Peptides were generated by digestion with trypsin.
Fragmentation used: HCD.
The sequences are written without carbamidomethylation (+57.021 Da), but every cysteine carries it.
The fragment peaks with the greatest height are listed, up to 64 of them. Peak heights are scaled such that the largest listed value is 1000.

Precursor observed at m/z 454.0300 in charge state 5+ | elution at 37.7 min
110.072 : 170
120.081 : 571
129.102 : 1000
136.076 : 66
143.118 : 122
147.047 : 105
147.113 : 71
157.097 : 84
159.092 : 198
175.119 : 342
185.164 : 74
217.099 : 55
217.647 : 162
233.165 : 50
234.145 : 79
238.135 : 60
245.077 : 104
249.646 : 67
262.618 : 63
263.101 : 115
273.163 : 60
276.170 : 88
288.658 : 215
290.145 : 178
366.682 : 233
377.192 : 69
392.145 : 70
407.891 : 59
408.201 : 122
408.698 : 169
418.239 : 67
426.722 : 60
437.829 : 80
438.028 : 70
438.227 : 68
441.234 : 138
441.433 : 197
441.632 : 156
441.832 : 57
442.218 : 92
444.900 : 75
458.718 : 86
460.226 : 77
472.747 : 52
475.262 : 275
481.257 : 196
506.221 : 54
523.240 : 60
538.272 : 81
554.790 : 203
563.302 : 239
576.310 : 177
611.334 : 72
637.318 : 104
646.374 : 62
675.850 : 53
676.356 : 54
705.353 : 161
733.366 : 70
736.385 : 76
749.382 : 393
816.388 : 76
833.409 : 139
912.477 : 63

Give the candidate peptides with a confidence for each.
HKM(+15.99)LQFDELFKQETGKDR - almost certain, 98%

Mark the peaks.
110.07 is Imm-H | 120.08 is Imm-F | 159.09 is y_4^3+ | 175.12 is y_1 | 238.14 is y_4^2+ | 245.08 is internal-DE | 263.10 is internal-FD | 276.17 is internal-FK | 288.66 is y_5^2+ | 290.15 is y_2 | 392.15 is internal-FDE | 407.89 is y_10^3+ | 408.20 is y_7-H2O^2+ | 408.70 is y_7-NH3^2+ | 418.24 is y_3 | 441.23 is prec-CH4SO^5+ | 441.43 is prec-CH4SO^5+ isotope | 441.63 is prec-CH4SO^5+ 2nd isotope | 441.83 is prec-CH4SO^5+ 3rd isotope | 458.72 is b_7^2+ | 472.75 is y_8-NH3^2+ | 475.26 is y_4 | 481.26 is y_8^2+ | 523.24 is b_8^2+ | 538.27 is y_13^3+ | 554.79 is y_9^2+ | 576.31 is y_5 | 611.33 is y_10^2+ | 637.32 is b_5-NH3 | 675.85 is y_11^2+ | 676.36 is y_11^2+ isotope | 705.35 is y_6 | 733.37 is y_12^2+ | 816.39 is y_7-NH3 | 833.41 is y_7

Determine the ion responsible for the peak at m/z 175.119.
Assignment for m/z 175.119: y_1, i.e. the last residue (R), charge 1+.